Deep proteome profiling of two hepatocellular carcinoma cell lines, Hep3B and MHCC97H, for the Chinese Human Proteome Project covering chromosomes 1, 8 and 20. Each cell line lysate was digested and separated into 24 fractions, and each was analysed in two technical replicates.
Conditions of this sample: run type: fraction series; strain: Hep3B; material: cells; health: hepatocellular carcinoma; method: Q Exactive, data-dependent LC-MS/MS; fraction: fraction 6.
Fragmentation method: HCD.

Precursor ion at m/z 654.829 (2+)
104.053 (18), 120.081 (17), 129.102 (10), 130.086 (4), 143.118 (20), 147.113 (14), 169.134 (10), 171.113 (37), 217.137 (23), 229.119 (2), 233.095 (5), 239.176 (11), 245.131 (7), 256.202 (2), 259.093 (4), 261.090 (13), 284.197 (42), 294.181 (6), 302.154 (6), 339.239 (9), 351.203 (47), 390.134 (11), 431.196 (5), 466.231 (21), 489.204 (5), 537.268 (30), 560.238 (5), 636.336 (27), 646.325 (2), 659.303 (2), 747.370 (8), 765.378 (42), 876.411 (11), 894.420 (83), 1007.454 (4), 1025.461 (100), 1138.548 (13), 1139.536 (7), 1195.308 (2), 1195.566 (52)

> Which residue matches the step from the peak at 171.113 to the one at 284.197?
Here the gap is 113.084, a match for leucine or isoleucine (L/I) with its residue mass of 113.084.

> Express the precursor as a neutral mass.
It is 1307.643 Da, since (m/z − 1.00728) × 2 gives that value.

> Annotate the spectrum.
147.11 -> y1 +K | 294.18 -> y2 +F | 351.20 -> y3 +G | 466.23 -> y4 +D | 537.27 -> y5 +A | 636.34 -> y6 +V | 765.38 -> y7 +E | 894.42 -> y8 +E | 1025.46 -> y9 +M | 1138.55 -> y10 +I | 1195.57 -> y11 +G | 171.11 -> b2 +IG | 284.20 -> b3 +I | 129.10 -> y1-H2O | 130.09 -> y1-NH3 | 747.37 -> y7-H2O | 876.41 -> y8-H2O | 1007.45 -> y9-H2O | 143.12 -> a2 | 256.20 -> a3 | 217.14 -> int IM-CO | 229.12 -> int EV | 233.10 -> int ME-CO | 245.13 -> int IM | 259.09 -> int EE | 261.09 -> int ME | 302.15 -> int GIM | 390.13 -> int MEE | 431.20 -> int GIME | 489.20 -> int MEEV | 104.05 -> immonium M | 120.08 -> immonium F

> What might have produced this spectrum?
IGIMEEVADGFK
Match confidence: confident, 99%

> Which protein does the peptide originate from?
DNA mismatch repair protein Msh6 (MSH6, P52701), residues 872 to 883.

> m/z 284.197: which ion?
The m/z 284.197 peak is b3, meaning the first 3 residues (IGI), charge 1+.